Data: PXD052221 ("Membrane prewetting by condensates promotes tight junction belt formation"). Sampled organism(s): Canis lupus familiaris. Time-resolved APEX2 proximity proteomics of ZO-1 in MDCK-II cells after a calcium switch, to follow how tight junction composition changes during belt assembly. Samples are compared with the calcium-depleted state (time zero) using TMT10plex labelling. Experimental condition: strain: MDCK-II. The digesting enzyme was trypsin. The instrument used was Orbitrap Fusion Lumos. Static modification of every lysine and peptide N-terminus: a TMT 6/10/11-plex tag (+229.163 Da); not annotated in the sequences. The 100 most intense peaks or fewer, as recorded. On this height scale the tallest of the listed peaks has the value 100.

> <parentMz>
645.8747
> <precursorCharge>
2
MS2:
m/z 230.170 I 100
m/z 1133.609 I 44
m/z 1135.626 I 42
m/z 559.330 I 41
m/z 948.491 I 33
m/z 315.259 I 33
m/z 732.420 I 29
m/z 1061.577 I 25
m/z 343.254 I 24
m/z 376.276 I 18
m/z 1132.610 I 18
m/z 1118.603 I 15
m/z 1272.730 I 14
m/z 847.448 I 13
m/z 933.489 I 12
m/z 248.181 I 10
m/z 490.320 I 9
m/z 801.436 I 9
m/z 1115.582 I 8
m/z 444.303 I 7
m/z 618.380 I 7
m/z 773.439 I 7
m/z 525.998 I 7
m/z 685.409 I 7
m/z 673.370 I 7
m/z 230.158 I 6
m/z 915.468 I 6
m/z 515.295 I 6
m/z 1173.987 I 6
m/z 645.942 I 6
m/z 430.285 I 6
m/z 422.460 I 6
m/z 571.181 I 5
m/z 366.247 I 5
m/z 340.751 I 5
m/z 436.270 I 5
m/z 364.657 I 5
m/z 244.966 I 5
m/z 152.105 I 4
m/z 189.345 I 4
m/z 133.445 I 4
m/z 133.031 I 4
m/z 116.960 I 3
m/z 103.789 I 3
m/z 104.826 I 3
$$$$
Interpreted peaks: 376.276 is y1; 490.320 is y2; 618.380 is y3; 732.420 is y4; 847.448 is y5; 948.491 is y6; 343.254 is b1; 444.303 is b2; 559.330 is b3; 673.370 is b4; 801.436 is b5; 915.468 is b6; 315.259 is a1; 773.439 is a5; 230.170 is tag ion
Proposed peptide: LTDNQNK (firm, 99%)
Modifications: only the fixed ones
Calculated monoisotopic mass: 1289.7345 Da
Precursor error: +0.3 ppm
Cleavages seen: 6 of 6
Source protein: Cadherin-1 (CDH1, F1PAA9)
Protein positions: 671-677
Species: Canis lupus
Measured neutral mass: 1289.735 Da
Residues whose order the peaks leave open: none